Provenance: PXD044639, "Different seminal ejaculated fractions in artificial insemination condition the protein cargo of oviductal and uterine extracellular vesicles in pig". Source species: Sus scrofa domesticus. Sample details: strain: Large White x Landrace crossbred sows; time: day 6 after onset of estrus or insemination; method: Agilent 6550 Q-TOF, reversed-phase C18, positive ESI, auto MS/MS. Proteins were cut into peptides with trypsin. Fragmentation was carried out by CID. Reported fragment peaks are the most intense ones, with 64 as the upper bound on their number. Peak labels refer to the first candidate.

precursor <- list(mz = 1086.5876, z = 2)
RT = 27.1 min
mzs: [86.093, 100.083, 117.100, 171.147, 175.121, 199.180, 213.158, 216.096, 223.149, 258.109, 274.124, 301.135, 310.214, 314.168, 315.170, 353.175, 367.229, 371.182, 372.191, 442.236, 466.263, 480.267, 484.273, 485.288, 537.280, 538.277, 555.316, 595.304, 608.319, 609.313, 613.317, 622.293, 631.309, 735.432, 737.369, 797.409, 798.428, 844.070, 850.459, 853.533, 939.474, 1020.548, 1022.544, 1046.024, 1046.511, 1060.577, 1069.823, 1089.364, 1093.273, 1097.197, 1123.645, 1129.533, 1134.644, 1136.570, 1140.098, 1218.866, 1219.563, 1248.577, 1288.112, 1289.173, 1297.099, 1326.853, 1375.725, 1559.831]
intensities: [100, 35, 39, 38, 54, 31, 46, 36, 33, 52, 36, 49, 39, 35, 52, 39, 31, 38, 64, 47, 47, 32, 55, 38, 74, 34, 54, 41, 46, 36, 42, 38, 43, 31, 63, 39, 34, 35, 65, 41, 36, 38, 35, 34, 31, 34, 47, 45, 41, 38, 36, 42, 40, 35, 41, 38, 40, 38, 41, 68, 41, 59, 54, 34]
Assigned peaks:
y5 537.28
y7 737.37
b4 484.27
y13 1375.73
y1 175.12
b2 258.11
b4-H2O 466.26
y6 608.32
b5 613.32
b5-H2O 595.30
y10 1020.55
internal-AGS 216.10
y15 1559.83
Sequence: EQLLEALQNLGLLEAGSFAR
Assignment confidence: high
Mods: none
Error: +0.9 ppm
Share of listed intensity explained: 23%
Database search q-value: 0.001
Protein: U8 snoRNA-decapping enzyme (A0A480UGB7)
Location: 169-188